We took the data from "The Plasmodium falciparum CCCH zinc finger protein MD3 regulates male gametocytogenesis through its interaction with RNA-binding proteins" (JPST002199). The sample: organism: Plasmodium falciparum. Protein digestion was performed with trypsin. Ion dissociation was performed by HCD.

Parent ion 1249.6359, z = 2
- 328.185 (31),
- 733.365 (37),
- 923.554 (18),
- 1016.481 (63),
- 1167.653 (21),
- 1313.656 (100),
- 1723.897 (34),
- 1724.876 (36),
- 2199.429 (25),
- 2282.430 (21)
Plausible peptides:
  DIVMTQSPLSLPVTPGEPASISCR (0.60)
Observed mass: 2497.257 Da
Explained peaks:
1313.656 → y13
1016.481 → y10
733.365 → y7
1723.897 → y17
328.185 → b3